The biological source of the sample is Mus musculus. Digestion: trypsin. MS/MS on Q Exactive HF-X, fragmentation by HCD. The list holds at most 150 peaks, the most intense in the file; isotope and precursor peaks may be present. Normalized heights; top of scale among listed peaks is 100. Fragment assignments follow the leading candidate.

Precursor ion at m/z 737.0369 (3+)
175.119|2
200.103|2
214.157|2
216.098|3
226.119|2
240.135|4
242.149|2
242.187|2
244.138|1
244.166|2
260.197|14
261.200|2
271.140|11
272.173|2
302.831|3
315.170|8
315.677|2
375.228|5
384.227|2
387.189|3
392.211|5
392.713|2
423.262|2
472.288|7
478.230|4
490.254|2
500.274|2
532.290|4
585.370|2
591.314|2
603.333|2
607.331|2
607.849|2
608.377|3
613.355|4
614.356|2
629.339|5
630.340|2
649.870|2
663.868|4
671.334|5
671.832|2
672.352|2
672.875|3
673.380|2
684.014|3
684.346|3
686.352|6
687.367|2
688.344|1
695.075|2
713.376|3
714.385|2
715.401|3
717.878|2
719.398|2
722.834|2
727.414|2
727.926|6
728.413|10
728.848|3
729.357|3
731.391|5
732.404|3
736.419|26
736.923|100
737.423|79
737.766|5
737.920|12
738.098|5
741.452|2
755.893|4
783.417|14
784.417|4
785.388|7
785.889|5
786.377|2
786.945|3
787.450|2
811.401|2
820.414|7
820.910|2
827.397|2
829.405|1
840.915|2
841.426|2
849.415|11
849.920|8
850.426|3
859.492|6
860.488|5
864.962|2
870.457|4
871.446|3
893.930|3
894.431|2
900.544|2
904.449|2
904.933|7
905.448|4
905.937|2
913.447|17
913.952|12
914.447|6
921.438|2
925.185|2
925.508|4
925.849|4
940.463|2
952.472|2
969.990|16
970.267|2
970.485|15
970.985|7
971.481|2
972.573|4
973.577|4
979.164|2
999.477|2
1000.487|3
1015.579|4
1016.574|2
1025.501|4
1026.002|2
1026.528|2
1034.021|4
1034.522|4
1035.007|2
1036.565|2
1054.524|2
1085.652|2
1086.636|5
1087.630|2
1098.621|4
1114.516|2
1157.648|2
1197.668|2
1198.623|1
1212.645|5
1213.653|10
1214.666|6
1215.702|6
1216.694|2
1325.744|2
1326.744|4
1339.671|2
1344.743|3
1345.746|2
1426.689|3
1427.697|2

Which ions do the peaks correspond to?
y1 175.119
y2 272.173
y4 532.290
y5 629.339
y5(2+) 315.170
y6 686.352
y7 783.417
y7(2+) 392.211
y8 870.457
y9 999.477
y10 1114.516
y12(2+) 671.334
y13(2+) 728.848
y14(2+) 785.388
y15(2+) 849.415
y16(2+) 913.447
y17(2+) 969.990
y18(2+) 1034.021
b3 271.140
b4 384.227
b12 1339.671
b13 1426.689
y15-NH3(2+) 840.915
y16-H2O(2+) 904.449
y16-NH3(2+) 904.933
y18-NH3(2+) 1025.501
y7(2+) M+1 392.713
y5 M+1 630.340
y12(2+) M+1 671.832
y7 M+1 784.417
y14(2+) M+1 785.889
y15(2+) M+1 849.920
y15(2+) M+2 850.426
y16(2+) M+1 913.952
y16(2+) M+2 914.447
y17(2+) M+1 970.485
y17(2+) M+2 970.985
y17(2+) M+3 971.481
y18-NH3(2+) M+1 1026.002
y18(2+) M+1 1034.522
b13 M+1 1427.697

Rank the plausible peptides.
AAQLQQLDRADESPGPPYPR
Probability correct: 0.99
Likely interfering peptide: KEELLKQLDDLK (2+, m/z 736.42): y2 260.197, y3 375.228, b3 387.189, y4 490.254, b4 500.274, y5 603.333, b5 613.355, y6 731.391, b6 741.452, y7 859.492, y8 972.573, y9 1085.652, b10 1212.645